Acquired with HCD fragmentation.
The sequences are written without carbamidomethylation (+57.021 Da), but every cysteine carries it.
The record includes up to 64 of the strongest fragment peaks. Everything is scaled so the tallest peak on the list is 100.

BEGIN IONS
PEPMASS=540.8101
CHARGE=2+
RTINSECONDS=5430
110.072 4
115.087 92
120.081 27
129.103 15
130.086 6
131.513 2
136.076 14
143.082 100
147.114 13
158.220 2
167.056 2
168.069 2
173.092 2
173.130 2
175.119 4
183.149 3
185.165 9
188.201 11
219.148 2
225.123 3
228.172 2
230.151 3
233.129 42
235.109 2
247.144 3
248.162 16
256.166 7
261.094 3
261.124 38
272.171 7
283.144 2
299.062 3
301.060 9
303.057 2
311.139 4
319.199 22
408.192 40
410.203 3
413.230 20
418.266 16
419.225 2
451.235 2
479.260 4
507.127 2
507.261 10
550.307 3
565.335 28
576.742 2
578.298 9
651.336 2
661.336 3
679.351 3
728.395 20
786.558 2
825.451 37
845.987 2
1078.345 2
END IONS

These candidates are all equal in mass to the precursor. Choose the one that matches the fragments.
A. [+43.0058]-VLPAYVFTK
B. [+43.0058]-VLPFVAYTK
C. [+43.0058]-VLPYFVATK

Answer: C

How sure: confident, 99%
Annotated peaks: b1 (143.082), a1 (115.087), int(PY-CO) (233.129), int(PYF) (408.192), int(PY) (261.124), y7 (825.451), y5 (565.335), imm F (120.081), y3 (319.199), y6 (728.395), y7²⁺ (413.230), y4 (418.266), y2 (248.162), y1-H2O (129.103), imm Y (136.076), y1 (147.114), int(PYFV) (507.261), int(PYFVA) (578.298), b2 (256.166), y1-NH3 (130.086), int(YF) (311.139), int(FV) (247.144), int(PYFVAT) (679.351), y2-H2O (230.151), a2 (228.172), int(AT) (173.092), int(YF-CO) (283.144), int(FV-CO) (219.148)